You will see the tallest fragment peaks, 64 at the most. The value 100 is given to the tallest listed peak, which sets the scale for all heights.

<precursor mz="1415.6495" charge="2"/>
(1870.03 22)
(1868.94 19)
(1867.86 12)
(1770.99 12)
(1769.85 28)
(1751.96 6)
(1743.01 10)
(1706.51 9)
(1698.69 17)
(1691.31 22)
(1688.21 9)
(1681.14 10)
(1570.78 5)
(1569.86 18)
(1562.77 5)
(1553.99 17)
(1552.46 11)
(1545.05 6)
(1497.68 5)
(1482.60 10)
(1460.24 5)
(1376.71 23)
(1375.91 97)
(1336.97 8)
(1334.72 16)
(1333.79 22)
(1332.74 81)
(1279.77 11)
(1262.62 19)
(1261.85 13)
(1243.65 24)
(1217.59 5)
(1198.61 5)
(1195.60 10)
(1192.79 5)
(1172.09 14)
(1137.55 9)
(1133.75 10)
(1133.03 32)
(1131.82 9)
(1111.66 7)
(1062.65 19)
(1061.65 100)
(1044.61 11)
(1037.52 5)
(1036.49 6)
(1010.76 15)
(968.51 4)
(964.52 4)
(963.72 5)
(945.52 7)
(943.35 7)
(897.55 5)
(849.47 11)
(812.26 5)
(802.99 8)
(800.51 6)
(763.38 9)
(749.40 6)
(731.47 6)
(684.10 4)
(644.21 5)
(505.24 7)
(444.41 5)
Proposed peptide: DGFGDNPLFYC(+57.02)LVAEAPSEQTESGVK
Reliability: good, 90%
Mods: carbamidomethylation on C11
Formula: C124H184N30O44S
Calculated monoisotopic mass: 2829.2803 Da
Precursor mass error: +1.5 ppm
Bond coverage: 6 of 25
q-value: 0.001
Taxon: Mus musculus
Measured neutral mass: 2829.284 Da
Fragment matches: 1061.65 y10, 1332.74 y13, 1133.03 y11, 1769.85 b16, 1243.65 y12-H2O, 1333.79 y13 M+1, 1062.65 y10 M+1, 1569.86 b14, 1698.69 b15, 1261.85 y12, 1867.86 y17, 1770.99 b16 M+1, 1044.61 y10-NH3, 945.52 b9-H2O, 1545.05 y15, 731.47 y7-NH3, 1751.96 b16-H2O, 963.72 b9, 1570.78 b14 M+1

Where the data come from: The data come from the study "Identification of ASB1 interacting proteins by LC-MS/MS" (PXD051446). The origin of the sample is Mus musculus. Recorded for this sample: material: testis; treatment: anti-ASB1 immunoprecipitation; extract: immunoprecipitate, in-gel tryptic digest. The peptides result from digestion with trypsin. Spectra were acquired on LTQ Orbitrap Velos. Fragment m/z values are accurate only to about 0.5.